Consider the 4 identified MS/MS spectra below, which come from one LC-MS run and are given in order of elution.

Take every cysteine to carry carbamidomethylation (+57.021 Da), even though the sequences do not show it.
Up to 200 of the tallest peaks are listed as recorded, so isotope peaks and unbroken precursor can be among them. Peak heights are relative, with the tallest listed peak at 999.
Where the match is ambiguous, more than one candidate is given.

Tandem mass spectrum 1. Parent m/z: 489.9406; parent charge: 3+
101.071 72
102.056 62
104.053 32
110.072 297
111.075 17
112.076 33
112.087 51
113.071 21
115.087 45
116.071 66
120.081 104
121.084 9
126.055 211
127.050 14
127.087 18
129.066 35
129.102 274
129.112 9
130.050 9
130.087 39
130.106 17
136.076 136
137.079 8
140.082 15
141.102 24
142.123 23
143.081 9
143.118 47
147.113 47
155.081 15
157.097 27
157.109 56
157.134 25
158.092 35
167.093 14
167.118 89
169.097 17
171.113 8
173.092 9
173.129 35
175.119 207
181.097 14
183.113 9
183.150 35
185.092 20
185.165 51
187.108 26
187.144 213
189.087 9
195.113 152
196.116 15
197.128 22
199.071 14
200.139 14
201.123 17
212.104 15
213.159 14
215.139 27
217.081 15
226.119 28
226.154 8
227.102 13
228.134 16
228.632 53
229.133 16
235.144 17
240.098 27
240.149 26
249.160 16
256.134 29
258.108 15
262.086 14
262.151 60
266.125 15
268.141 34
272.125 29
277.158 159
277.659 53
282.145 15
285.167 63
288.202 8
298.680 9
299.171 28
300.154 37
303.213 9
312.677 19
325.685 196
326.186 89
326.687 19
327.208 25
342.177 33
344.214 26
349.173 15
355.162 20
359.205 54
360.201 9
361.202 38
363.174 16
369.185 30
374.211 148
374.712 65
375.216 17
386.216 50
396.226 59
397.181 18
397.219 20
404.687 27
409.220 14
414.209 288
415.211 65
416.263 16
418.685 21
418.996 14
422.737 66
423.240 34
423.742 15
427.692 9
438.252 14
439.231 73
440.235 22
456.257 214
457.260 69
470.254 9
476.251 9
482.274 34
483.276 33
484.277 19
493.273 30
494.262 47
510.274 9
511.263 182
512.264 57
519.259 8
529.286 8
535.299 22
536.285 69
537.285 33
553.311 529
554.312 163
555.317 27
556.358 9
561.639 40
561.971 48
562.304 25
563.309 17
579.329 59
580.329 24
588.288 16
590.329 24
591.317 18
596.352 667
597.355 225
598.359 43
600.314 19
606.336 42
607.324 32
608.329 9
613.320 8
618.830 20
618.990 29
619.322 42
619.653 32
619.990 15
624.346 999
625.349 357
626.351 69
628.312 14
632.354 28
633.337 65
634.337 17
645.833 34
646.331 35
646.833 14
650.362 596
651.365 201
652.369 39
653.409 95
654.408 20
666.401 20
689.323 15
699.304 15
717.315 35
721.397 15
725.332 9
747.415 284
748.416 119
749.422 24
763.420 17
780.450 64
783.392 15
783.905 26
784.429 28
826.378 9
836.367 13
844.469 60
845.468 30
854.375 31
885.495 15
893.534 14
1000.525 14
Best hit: RQEPLPPPPPPSR
Estimated confidence: secure, 99%
Ion assignments:
175.12	y1
262.15	y2
359.21	y3
456.26	y4
228.63	y4++
553.31	y5
277.16	y5++
650.36	y6
325.69	y6++
747.42	y7
374.21	y7++
844.47	y8
422.74	y8++
285.17	b2
414.21	b3
511.26	b4
256.13	b4++
624.35	b5
312.68	b5++
721.40	b6
361.20	b6++
157.11	y1-H2O
158.09	y1-NH3
342.18	y3-NH3
439.23	y4-NH3
535.30	y5-H2O
536.29	y5-NH3
632.35	y6-H2O
633.34	y6-NH3
268.14	b2-NH3
397.18	b3-NH3
606.34	b5-H2O
607.32	b5-NH3
129.11	a1
386.22	a3
596.35	a5
157.10	int(PS-CO)
167.12	int(PP-CO)
185.09	int(PS)
195.11	int(PP)
227.10	int(EP)
240.10	int(QE-H2O)
258.11	int(QE)
282.15	int(PPS)
355.16	int(QEP)
476.25	int(PPPPS)
101.07	Q immonium
102.06	E immonium
112.09	R-NH3 immonium
196.12	int(PP) iso1
229.13	y4++ iso1
277.66	y5++ iso1
326.19	y6++ iso1
326.69	y6++ iso2
374.71	y7++ iso1
375.22	y7++ iso2
415.21	b3 iso1
423.24	y8++ iso1
423.74	y8++ iso2
440.24	y4-NH3 iso1
457.26	y4 iso1
512.26	b4 iso1
537.29	y5-NH3 iso1
554.31	y5 iso1
555.32	y5 iso2
597.36	a5 iso1
598.36	a5 iso2
608.33	b5-NH3 iso1
625.35	b5 iso1
626.35	b5 iso2
634.34	y6-NH3 iso1
651.37	y6 iso1
652.37	y6 iso2
748.42	y7 iso1
749.42	y7 iso2
845.47	y8 iso1

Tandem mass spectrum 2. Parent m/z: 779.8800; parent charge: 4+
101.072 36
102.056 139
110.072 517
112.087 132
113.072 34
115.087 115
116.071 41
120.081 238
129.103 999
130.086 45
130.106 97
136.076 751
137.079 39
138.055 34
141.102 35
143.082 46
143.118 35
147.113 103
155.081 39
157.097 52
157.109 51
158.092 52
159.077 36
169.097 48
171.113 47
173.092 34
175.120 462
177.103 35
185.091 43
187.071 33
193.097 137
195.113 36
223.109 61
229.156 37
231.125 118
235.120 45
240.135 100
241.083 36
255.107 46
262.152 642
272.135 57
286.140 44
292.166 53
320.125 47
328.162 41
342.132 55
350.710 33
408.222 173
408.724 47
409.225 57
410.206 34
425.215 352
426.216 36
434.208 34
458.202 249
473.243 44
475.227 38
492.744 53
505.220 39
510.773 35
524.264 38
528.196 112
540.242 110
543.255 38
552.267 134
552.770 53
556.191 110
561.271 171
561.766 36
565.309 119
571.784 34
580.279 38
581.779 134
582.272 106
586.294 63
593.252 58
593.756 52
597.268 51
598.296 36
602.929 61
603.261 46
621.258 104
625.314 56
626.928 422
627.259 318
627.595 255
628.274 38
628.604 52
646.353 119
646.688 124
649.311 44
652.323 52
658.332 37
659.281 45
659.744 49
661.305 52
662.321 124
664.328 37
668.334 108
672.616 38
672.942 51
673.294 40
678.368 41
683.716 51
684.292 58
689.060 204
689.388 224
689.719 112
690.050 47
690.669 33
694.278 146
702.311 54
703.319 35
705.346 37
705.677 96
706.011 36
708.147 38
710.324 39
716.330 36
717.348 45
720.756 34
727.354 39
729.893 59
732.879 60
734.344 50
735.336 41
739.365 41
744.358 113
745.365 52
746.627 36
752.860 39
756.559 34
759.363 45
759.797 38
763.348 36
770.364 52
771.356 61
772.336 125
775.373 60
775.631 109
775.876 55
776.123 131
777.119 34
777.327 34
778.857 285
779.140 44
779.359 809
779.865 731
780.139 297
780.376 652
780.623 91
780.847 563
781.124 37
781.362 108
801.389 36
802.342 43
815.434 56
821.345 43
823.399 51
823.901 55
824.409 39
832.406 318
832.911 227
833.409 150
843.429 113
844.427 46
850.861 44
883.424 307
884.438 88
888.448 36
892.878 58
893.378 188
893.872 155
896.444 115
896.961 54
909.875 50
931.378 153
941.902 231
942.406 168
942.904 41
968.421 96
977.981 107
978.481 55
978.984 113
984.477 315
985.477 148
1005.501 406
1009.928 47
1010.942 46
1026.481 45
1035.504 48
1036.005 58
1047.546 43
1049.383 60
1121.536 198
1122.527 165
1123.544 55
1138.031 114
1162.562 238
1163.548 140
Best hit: DRADKSAVGFDYKGEVEKHTSQKDYSR
Estimated confidence: secure, 99%
Ion assignments:
175.12	y1
262.15	y2
425.22	y3
540.24	y4
668.33	y5
883.42	y7
984.48	y8
492.74	y8++
1121.54	y9
561.27	y9++
625.31	y10++
739.37	y12++
832.41	y14++
896.44	y15++
977.98	y16++
652.32	y16+++
1035.50	y17++
690.67	y17+++
272.14	b2
458.20	b4
586.29	b5
744.36	b7
843.43	b8
524.26	b10++
1162.56	b11
581.78	b11++
727.35	b13++
580.28	b16+++
157.11	y1-H2O
158.09	y1-NH3
552.27	y9-H2O++
823.40	y14-H2O++
1026.48	y17-H2O++
255.11	b2-NH3
328.16	b6-H2O++
815.43	a8
775.37	p-H2O++++
775.63	p-NH3++++
129.10	int(VG-CO)
143.12	int(AV-CO)
157.10	int(VG)
159.08	int(SA)
171.11	int(AV)
187.07	int(AD)
286.14	int(GEV)
292.17	int(YK)
320.13	int(GFD)
101.07	Q immonium
102.06	E immonium
110.07	H immonium
112.09	R-NH3 immonium
120.08	F immonium
136.08	Y immonium
130.11	int(VG-CO) iso1
137.08	Y immonium iso1
426.22	y3 iso1
552.77	y9-H2O++ iso1
745.37	b7 iso1
775.88	p-NH3++++ iso1
776.12	p-NH3++++ iso2
823.90	y14-H2O++ iso1
824.41	y14-H2O++ iso2
832.91	y14++ iso1
833.41	y14++ iso2
844.43	b8 iso1
978.48	y16++ iso1
978.98	y16++ iso2
985.48	y8 iso1
1036.01	y17++ iso1

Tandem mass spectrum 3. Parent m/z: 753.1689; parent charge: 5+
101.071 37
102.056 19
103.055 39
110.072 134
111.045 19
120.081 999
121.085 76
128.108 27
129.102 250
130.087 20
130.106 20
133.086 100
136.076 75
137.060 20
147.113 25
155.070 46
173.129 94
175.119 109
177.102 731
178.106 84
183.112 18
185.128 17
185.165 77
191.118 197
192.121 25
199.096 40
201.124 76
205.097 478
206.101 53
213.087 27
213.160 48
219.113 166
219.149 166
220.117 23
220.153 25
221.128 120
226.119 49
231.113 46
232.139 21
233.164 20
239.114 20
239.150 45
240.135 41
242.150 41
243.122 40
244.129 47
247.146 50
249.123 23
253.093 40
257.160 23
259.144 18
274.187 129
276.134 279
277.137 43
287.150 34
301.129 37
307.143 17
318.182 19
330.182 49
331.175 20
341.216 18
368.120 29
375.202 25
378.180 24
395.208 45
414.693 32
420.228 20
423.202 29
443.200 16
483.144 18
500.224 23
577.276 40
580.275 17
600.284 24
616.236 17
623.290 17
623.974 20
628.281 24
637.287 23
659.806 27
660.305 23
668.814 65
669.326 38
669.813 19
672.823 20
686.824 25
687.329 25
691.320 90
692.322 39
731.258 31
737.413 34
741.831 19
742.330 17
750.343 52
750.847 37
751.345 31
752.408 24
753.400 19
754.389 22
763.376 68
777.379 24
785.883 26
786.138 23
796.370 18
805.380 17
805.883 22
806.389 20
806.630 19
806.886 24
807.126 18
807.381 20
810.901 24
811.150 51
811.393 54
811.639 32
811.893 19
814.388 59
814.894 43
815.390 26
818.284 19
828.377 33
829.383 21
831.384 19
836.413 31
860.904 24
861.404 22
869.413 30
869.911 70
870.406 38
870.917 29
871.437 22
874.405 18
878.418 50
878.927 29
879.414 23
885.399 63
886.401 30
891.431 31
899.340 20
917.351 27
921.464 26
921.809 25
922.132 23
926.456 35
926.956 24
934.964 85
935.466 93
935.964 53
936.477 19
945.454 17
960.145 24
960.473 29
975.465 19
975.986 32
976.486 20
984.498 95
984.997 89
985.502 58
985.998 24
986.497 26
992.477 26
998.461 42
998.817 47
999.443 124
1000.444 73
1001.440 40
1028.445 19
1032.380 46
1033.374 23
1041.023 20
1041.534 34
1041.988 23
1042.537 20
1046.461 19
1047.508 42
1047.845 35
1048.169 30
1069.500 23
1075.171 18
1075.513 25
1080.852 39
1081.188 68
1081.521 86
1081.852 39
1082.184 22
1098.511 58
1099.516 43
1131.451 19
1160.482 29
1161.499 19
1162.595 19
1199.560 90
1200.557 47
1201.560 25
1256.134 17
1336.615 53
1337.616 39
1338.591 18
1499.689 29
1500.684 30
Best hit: GFAFVTFDDHDSVDKIVIQKYHTVKGHNCEVR
Estimated confidence: probable, 90%
Ion assignments:
175.12	y1
274.19	y2
1098.51	y9
1199.56	y10
600.28	y10++
1336.62	y11
668.81	y11++
1499.69	y12
750.34	y12++
814.39	y13++
878.42	y14++
934.96	y15++
984.50	y16++
1041.02	y17++
1162.60	y19++
921.46	y23+++
1080.85	y27+++
205.10	b2
276.13	b3
423.20	b4
885.40	b8
257.16	y2-NH3
659.81	y11-H2O++
741.83	y12-NH3++
805.38	y13-H2O++
805.88	y13-NH3++
869.41	y14-H2O++
869.91	y14-NH3++
926.46	y15-NH3++
975.99	y16-NH3++
177.10	a2
341.22	int(VIQ)
483.14	int(DDHD)
110.07	H immonium
120.08	F immonium
136.08	Y immonium
121.09	F immonium iso1
178.11	a2 iso1
206.10	b2 iso1
277.14	b3 iso1
660.31	y11-H2O++ iso1
742.33	y12-NH3++ iso1
750.85	y12++ iso1
751.35	y12++ iso2
806.39	y13-NH3++ iso1
806.89	y13-NH3++ iso2
807.38	y13-NH3++ iso3
814.89	y13++ iso1
815.39	y13++ iso2
870.41	y14-NH3++ iso1
878.93	y14++ iso1
886.40	b8 iso1
926.96	y15-NH3++ iso1
935.47	y15++ iso1
935.96	y15++ iso2
976.49	y16-NH3++ iso1
985.00	y16++ iso1
985.50	y16++ iso2
986.00	y16++ iso3
1081.19	y27+++ iso1
1081.52	y27+++ iso2
1081.85	y27+++ iso3
1099.52	y9 iso1
1200.56	y10 iso1
1201.56	y10 iso2
1337.62	y11 iso1
1500.68	y12 iso1

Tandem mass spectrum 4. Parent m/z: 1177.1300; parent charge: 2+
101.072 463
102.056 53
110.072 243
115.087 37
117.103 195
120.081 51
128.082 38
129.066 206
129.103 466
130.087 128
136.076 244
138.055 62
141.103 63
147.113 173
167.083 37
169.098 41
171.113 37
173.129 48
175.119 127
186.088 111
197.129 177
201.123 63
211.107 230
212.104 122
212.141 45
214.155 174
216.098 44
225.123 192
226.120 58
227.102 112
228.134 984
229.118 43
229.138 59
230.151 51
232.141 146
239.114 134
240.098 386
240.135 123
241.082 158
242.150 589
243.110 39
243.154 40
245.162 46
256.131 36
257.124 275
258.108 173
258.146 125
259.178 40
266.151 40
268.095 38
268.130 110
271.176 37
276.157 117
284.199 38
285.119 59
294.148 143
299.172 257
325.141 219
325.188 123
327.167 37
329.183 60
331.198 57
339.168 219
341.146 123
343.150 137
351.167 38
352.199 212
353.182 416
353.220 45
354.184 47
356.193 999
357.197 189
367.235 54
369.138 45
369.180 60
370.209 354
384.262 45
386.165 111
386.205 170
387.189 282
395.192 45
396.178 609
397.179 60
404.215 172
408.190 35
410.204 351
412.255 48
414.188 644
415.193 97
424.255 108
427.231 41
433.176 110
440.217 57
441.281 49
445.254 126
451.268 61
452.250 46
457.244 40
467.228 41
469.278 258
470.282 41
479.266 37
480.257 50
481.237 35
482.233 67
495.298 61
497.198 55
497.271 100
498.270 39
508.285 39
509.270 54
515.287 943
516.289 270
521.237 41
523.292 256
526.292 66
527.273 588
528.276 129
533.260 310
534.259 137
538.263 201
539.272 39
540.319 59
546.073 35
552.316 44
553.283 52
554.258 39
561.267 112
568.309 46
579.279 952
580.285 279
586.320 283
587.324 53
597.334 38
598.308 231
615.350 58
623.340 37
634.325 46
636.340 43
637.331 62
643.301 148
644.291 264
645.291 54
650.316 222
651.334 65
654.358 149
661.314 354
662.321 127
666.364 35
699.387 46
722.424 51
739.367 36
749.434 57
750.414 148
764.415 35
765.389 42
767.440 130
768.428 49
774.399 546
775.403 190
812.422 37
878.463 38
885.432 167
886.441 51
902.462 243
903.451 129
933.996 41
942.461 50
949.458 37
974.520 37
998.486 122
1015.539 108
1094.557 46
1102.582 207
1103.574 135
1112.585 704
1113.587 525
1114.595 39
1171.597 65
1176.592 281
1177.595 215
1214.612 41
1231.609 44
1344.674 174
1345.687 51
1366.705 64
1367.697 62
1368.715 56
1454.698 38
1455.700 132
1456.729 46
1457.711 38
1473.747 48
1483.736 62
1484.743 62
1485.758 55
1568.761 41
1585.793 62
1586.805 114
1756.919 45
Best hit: VQQLQGLLQNQSLQLQEQEK isolated at M+1
Estimated confidence: probable, 85%
Other candidates: other - outside chance, 15%
Ion assignments:
147.11	y1
276.16	y2
404.22	y3
533.26	y4
661.31	y5
774.40	y6
902.46	y7
1015.54	y8
1102.58	y9
1344.67	y11
878.46	y15++
228.13	b2
356.19	b3
469.28	b4
597.33	b5
654.36	b6
767.44	b7
129.10	y1-H2O
130.09	y1-NH3
258.15	y2-H2O
386.21	y3-H2O
387.19	y3-NH3
643.30	y5-H2O
644.29	y5-NH3
885.43	y7-NH3
1455.70	y12-NH3
934.00	y16-NH3++
211.11	b2-NH3
339.17	b3-NH3
451.27	b4-H2O
452.25	b4-NH3
636.34	b6-H2O
637.33	b6-NH3
749.43	b7-H2O
750.41	b7-NH3
441.28	a4
284.20	int(GLL)
299.17	int(LQG)
329.18	int(QSL)
370.21	int(QQL)
386.17	int(QEQ)
412.26	int(LQGL)
427.23	int(QLQG)
457.24	int(QSLQ)
498.27	int(QQLQ)
101.07	Q immonium
102.06	E immonium
229.14	b2 iso1
357.20	b3 iso1
470.28	b4 iso1
534.26	y4 iso1
645.29	y5-NH3 iso1
662.32	y5 iso1
775.40	y6 iso1
886.44	y7-NH3 iso1
1345.69	y11 iso1

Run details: Species of origin: Homo sapiens. The study maps proteome changes in primary human peripheral blood mononuclear cells after inflammatory stimulation and after treatment of activated cells with the glucocorticoid dexamethasone. This dataset holds the nuclear protein fraction of stimulated, dexamethasone-treated cells from three donors, each split into four fractions and measured twice. Conditions of this sample: material: peripheral blood mononuclear cells; treatment: inflammatory stimulation plus dexamethasone; extract: nuclear proteins; method: Q Exactive LC-MS/MS. The proteins had been digested by trypsin. Fragmentation mode: HCD.